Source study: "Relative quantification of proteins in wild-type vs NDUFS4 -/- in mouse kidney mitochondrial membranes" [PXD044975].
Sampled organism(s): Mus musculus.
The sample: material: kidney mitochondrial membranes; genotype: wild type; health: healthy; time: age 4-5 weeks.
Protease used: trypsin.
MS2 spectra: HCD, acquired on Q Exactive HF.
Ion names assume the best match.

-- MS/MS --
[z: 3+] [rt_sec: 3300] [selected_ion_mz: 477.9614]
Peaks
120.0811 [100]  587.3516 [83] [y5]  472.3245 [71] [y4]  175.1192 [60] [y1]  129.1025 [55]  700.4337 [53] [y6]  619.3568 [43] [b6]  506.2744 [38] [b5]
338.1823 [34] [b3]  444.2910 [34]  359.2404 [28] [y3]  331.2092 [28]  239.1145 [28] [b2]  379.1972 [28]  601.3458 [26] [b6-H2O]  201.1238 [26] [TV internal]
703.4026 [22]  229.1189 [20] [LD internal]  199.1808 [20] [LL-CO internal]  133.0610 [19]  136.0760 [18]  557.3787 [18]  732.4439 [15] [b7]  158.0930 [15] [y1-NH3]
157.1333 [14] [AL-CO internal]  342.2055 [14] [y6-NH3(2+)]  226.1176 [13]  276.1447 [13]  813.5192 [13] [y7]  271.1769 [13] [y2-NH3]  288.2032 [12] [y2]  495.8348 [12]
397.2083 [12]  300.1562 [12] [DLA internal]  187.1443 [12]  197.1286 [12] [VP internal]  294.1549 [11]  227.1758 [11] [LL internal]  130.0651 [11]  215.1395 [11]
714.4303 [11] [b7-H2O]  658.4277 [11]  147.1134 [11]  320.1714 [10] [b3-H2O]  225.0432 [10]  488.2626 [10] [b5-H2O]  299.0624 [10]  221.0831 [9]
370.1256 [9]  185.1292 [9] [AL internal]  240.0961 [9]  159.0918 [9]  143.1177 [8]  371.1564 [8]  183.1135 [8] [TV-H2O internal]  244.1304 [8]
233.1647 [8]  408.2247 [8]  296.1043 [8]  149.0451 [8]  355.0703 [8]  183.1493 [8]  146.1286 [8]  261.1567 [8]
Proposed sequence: HTVPALLLDLALR
Posterior probability: 99%
Theoretical neutral mass: 1430.8609 Da
Share of listed intensity explained: 55%
Cleavages seen: 10 of 12
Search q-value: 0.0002
Protein: Isoform 3 of Fatty acyl-CoA reductase 1 (Far1, Q922J9-3)
Organism: Mus musculus
Neutral mass: 1430.862 Da
Stretches of unproven order: H1-T2, P4-A5